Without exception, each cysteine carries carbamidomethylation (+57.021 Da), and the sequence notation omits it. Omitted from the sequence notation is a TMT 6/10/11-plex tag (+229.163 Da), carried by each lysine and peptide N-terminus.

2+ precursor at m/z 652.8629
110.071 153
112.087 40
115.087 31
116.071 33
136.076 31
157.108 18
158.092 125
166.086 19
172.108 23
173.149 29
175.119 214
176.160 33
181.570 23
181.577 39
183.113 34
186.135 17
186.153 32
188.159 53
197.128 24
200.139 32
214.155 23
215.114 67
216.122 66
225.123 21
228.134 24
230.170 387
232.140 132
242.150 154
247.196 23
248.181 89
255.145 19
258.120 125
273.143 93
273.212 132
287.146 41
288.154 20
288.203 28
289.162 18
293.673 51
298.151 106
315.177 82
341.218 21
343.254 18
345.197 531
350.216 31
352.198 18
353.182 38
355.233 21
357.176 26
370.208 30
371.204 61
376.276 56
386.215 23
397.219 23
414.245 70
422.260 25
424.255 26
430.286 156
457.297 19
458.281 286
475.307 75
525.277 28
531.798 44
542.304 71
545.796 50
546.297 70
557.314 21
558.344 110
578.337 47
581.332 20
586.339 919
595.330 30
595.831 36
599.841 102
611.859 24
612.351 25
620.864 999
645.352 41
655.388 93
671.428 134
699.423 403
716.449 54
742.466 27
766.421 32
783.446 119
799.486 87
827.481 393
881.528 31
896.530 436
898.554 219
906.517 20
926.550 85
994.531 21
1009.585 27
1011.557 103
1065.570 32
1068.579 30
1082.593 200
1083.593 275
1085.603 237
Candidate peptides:
1) DIQIQVM[+15.9949]GR, near certain, 99%
Modified residues: oxidation on M7 | Precursor mass error: -0.7 ppm | Intensity explained: 63% | Bond coverage: 8 of 8 | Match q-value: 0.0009 | Protein: Adenylyl cyclase-associated protein 2 (Cap2, Q9CYT6) | Observed mass: 1303.711 Da
Ion assignments: p-CH4SO^2 (620.86), b3 (586.34), b1 (345.20), y8-CH4SO (896.53), b4 (699.42), b5 (827.48), tag ion (230.17), b2 (458.28), a6 (898.55), y1 (175.12), a2 (430.29), a4 (671.43), y2 (232.14), y1-NH3 (158.09), y7-CH4SO (783.45), a3 (558.34), y6-CH4SO (655.39), a5 (799.49), b6 (926.55), y3-CH4SO (315.18), y5-CH4SO (542.30), y4-CH4SO (414.25), y2-NH3 (215.11), R-NH3 immonium (112.09), QIQ internal (370.21), b7-CH4SO (1009.59), IQV internal (341.22), IQI internal (355.23), y1-H2O (157.11)

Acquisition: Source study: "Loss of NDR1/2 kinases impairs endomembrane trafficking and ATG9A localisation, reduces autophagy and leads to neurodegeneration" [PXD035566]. The origin of the sample is Mus musculus. Sample conditions: strain: C57BL/6J background; material: hippocampus; time: postnatal day 20; extract: total proteome (phospho-enrichment flow-through), high-pH reversed-phase fraction; tmt mix: 5 control and 5 Ndr1/2 double knockout hippocampi; fraction: high-pH fraction 4. Digestion: trypsin. Acquired on Orbitrap Eclipse with HCD.